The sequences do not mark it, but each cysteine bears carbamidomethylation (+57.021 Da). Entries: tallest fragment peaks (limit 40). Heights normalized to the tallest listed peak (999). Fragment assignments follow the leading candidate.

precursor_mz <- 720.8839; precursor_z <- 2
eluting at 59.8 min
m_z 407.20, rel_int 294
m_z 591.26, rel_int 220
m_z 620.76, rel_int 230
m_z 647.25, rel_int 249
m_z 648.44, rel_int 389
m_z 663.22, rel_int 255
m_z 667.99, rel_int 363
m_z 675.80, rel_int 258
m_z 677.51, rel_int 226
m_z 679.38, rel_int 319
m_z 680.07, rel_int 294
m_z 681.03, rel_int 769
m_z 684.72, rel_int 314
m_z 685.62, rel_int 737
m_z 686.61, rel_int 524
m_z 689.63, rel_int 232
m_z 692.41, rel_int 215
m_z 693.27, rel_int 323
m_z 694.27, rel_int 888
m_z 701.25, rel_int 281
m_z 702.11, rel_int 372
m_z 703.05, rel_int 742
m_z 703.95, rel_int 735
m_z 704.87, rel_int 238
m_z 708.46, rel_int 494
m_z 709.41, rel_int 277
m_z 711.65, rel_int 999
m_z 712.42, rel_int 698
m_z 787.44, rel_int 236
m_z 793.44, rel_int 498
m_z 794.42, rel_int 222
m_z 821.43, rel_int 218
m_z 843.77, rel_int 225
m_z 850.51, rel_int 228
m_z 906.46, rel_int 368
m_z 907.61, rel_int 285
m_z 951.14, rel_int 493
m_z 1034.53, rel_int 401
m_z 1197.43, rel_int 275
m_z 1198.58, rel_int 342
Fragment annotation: 407.20 y3, 591.26 y5, 692.41 y6, 793.44 y7, 906.46 y8, 1198.58 y10, 648.44 b5, 850.51 b7, 1034.53 b9, 711.65 p-H2O^2, 794.42 y7 iso1
Possible identities:
1. LEEYITTALYPK: 0.99
PTMs: none; Chemical formula: C68H105N13O21; Monoisotopic mass: 1439.7548 Da; Mass error: -1.1 ppm; Share of listed intensity explained: 27%; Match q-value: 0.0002; Precursor neutral mass: 1439.753 Da

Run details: Digestion protease: trypsin. The peptide ions were fragmented by CID. Fragments were measured at unit resolution, so match them within 0.5 m/z.